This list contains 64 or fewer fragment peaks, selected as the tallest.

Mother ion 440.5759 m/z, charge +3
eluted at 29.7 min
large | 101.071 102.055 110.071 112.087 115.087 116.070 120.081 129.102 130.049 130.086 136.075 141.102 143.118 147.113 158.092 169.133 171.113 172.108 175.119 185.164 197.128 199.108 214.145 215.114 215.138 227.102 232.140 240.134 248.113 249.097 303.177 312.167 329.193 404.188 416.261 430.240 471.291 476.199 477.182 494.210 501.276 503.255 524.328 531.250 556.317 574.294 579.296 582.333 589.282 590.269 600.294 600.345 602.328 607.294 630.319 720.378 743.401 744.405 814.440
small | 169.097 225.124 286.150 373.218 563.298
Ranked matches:
1. QHGGNIIVATPGR	0.99
PTMs: none; Monoisotopic mass: 1318.7106 Da; Error: -3.6 ppm; Intensity explained: 52%; Backbone bonds with an ion: 8 of 12; From protein: ATP-dependent RNA helicase DDX55 (Ddx55, Q6ZPL9); Position in protein: 132-144; Observed mass: 1318.706 Da; Order not fixed by the main ion series: Q1-N5
Fragment ions:
101.071 → a1+
110.071 → Imm-H
112.087 → Imm-R-NH3
143.118 → int. VA-CO
158.092 → y1-NH3+
171.113 → int. VA
175.119 → y1+
199.108 → int. TP
215.114 → y2-NH3+
232.140 → y2+
248.113 → b2-H2O+
249.097 → b2-NH3+
312.167 → y3-NH3+
329.193 → y3+
430.240 → y4+
476.199 → b5-H2O+
477.182 → b5-NH3+
494.210 → b5+
501.276 → y5+
579.296 → a6+
582.333 → y6-H2O+
589.282 → b6-H2O+
590.269 → b6-NH3+
600.345 → y6+
607.294 → b6+
720.378 → b7+

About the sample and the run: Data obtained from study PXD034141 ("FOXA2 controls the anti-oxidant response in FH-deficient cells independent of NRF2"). The sample derives from Mus musculus. Experimental condition: strain: Fh1-/- clone 1 cell line; material: cells; genotype: Fh1 knockout; time: 48 hours culture; extract: RIME immunoprecipitation, on-bead tryptic digest. Proteolysis: trypsin. Fragmentation: HCD; instrument: Q Exactive HF.